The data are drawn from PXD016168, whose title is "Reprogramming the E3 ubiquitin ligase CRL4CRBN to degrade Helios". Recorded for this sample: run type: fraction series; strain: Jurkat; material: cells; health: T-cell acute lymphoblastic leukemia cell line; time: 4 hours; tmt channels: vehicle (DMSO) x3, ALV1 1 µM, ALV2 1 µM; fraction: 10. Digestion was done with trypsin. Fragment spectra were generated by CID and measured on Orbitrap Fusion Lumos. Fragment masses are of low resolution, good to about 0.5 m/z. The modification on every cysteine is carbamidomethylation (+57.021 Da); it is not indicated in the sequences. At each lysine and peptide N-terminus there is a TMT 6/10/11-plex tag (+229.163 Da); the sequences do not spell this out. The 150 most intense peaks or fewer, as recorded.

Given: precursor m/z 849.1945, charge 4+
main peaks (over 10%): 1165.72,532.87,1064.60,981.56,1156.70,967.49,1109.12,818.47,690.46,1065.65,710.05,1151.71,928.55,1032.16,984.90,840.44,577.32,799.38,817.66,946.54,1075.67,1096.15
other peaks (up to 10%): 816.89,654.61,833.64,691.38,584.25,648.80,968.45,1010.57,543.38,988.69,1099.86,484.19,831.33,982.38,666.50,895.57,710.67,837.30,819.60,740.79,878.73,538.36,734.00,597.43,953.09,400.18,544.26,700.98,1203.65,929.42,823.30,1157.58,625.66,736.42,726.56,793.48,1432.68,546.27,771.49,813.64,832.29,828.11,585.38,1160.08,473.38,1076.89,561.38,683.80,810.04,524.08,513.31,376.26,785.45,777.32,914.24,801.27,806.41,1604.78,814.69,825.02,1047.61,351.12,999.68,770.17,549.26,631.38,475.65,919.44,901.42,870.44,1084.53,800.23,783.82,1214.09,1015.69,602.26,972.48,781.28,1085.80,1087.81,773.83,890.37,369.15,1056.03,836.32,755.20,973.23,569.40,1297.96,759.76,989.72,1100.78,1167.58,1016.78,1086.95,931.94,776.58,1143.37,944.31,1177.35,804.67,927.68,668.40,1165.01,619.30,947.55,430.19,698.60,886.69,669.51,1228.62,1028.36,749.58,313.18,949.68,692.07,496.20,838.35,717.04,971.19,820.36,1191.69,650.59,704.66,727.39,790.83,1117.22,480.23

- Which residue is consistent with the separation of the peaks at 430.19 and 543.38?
  That is a gap of 113.19, so it matches leucine or isoleucine (L/I) (residue mass 113.08).

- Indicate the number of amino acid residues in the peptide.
  A total of 27 residues.

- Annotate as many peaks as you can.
  y4 at 513.31, y5 +A at 584.25, y7 +SQ at 799.38, y8 +A at 870.44, y9 +P at 967.49, y10 +P at 1064.60, y10²⁺ at 532.87, y13²⁺ +ASL at 668.40, y19²⁺ at 1096.15, y21³⁺ +EQ at 816.89, b2 +AE at 430.19, b3 +L at 543.38, b4 +F at 690.46, b5 +Q at 818.47, b6 +Q at 946.54, b7 +E at 1075.67, b8 +Q at 1203.65, b10²⁺ +QS at 710.05, b12 +AD at 1604.78, b13²⁺ +K at 981.56, b16²⁺ +PAS at 1109.12, b17²⁺ +L at 1165.72, b6-H2O at 928.55, b17-H2O²⁺ at 1156.70, y18²⁺ or y26³⁺ at 1032.16, b4 M+1 at 691.38, y7 M+1 at 800.23, b5 M+1 at 819.60, b6-H2O M+1 at 929.42, b6 M+1 at 947.55, y9 M+1 at 968.45

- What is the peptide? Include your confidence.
  AELFQQEQQSADKPASLPPASQASNHR
Certainty: confident, 99%

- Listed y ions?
  y4, y5, y7, y8, y9, y10, y13, y19 and y21.